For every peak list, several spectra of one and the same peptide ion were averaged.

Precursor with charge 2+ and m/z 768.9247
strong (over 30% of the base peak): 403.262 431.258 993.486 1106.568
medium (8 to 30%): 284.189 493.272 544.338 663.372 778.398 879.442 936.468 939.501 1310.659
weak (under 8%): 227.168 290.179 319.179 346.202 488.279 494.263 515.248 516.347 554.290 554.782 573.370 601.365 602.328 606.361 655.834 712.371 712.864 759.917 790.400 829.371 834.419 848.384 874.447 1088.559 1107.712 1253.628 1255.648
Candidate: IIGFLGGTDGLFAQK (confidence 0.99)
PTMs: none; Elemental formula: C72H113N17O20; Monoisotopic mass: 1535.8348 Da; Share of listed intensity explained: 89%; Bonds covered: 12 of 14; Residues whose order the peaks leave open: A13-K15
Annotation: [(346.202, "y3+"), (493.272, "y4+"), (606.361, "y5+"), (663.372, "y6+"), (778.398, "y7+"), (879.442, "y8+"), (936.468, "y9+"), (993.486, "y10+"), (1106.568, "y11+"), (1253.628, "y12+"), (1310.659, "y13+"), (655.834, "y13++"), (712.371, "y14++"), (227.168, "b2+"), (284.189, "b3+"), (431.258, "b4+"), (544.338, "b5+"), (601.365, "b6+"), (874.447, "b9+"), (1088.559, "y11-H2O+"), (403.262, "a4+"), (516.347, "a5+"), (573.370, "a6+"), (759.917, "p-H2O++"), (712.864, "y14++ iso1")]

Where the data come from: The sample comes from Zea mays. Precursor fragmentation: CID.